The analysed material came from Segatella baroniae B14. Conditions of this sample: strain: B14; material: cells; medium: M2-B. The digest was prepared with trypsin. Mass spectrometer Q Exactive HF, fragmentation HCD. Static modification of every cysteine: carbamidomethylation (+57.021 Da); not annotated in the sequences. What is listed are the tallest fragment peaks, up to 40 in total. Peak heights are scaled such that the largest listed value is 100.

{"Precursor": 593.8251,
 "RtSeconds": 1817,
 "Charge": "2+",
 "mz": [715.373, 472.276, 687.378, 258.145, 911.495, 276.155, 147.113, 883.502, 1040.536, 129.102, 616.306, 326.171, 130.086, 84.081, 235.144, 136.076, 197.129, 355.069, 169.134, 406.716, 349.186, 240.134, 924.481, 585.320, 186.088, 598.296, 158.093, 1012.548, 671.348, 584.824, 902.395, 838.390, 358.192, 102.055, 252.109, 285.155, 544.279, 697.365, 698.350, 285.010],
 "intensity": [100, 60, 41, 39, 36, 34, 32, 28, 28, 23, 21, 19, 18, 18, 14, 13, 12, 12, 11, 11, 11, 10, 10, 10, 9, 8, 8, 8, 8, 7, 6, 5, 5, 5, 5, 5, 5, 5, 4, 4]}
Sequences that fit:
1) RGETATVPVEK (99%)
Calculated monoisotopic mass: 1185.6354 Da; Explained intensity: 82%; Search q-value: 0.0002; Source protein: Alpha-2-macroglobulin family N-region (PBR_0909, D8DVA9); Position in protein: 1346-1356; Species: Segatella baroniae; Order not shown by the fragments: R1-T6
Fragment annotation: imm. K-NH3 at 84.081 | imm. E at 102.055 | y1-H2O+ at 129.102 | y1-NH3+ at 130.086 | y1+ at 147.113 | int(VP-CO) at 169.134 | int(VP) at 197.129 | y2-H2O+ at 258.145 | y2+ at 276.155 | int(PVE) at 326.171 | b7-H2O++ at 349.186 | b7++ at 358.192 | b8++ at 406.716 | y4+ at 472.276 | prec-H2O++ at 584.824 | b6-H2O+ at 598.296 | b6+ at 616.306 | a7+ at 687.378 | b7-H2O+ at 697.365 | b7-NH3+ at 698.350 | b7+ at 715.373 | a9+ at 883.502 | b9+ at 911.495 | a10+ at 1012.548 | b10+ at 1040.536